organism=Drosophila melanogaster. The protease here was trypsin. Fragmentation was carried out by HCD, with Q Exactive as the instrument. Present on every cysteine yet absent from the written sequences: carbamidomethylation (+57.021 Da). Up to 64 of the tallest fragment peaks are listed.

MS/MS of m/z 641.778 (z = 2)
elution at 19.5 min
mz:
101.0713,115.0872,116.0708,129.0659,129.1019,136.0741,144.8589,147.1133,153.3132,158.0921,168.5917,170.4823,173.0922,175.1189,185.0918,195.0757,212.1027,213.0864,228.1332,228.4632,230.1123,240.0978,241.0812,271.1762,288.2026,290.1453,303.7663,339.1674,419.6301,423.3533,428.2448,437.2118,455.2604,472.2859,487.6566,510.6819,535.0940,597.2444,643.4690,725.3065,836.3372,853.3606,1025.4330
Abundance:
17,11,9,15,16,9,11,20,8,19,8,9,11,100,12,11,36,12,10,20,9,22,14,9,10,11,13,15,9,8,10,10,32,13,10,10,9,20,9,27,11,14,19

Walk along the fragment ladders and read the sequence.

Precursor record: m/z 641.778 | charge 2+ | neutral mass 1281.541 Da.

y ions read from the C-terminal end; the starting point is water plus a proton (19.018):
y1 175.1189: +156.1011 = R
y2 290.1453: +115.0264 = D
y3 437.2118: +147.0665 = F
y4 597.2444: +160.0326 = C(+57.02)
y5 725.3065: +128.0621 = Q
y6 853.3606: +128.0541 = Q
Whole peptide (MH+) minus the last y ion: 429.19 = an open gap

Putting the steps together: [gap 429.19]QQCFDR. This is not a full sequence.

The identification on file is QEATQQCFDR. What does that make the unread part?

QEAT weighs 429.186, for the gap of 429.19.
Total: 1281.541 Da calculated, 1281.541 Da from the precursor.

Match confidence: confident
Peak identities: y1 (175.1189), y5 (725.3065), b2-H2O (240.0978), y4 (597.2444), y1-NH3 (158.0921), a1 (101.0713), b2-NH3 (241.0812), y6 (853.3606), int AT (173.0922), y6-NH3 (836.3372), y2 (290.1453), y3 (437.2118), a2 (230.1123)